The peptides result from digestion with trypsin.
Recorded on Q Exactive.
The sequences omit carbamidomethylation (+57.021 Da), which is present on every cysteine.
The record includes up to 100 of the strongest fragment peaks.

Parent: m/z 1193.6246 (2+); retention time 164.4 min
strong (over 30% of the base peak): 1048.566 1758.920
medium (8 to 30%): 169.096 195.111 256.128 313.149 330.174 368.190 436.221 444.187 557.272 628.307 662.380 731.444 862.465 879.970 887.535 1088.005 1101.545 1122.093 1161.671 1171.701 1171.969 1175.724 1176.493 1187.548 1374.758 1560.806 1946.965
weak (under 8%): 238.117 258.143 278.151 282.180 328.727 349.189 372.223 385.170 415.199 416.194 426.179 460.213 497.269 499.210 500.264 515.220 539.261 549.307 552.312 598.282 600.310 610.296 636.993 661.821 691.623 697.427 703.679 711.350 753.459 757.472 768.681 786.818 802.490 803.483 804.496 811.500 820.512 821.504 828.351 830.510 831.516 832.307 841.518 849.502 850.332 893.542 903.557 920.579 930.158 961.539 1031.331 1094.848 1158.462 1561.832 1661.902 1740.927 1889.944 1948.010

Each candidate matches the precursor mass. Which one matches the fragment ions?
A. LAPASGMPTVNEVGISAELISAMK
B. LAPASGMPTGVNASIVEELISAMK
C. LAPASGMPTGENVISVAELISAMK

C: LAPASGMPTGENVISVAELISAMK. b and y ion matches: 16 for A, 15 for B and 20 for C.

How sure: 0.99
Annotated peaks: y2 (278.151); y3 (349.189); y4 (436.221); y5 (549.307); y6 (662.380); y8 (862.465); y9 (961.539); y10 (1048.566); y11 (1161.671); y13 (1374.758); y15 (1560.806); y16 (1661.902); y17 (1758.920); y17^2 (879.970); y18 (1889.944); y19 (1946.965); y22^2 (1101.545); b3 (282.180); b6 (497.269); b7 (628.307); y17-H2O (1740.927); b7-H2O (610.296); a7 (600.310); AP internal (169.096); PAS-H2O internal (238.117); PAS internal (256.128); SVA internal (258.143); PASG internal (313.149); PTGE internal (385.170); PASGM internal (444.187); PTGEN internal (499.210); PTGENV internal (598.282)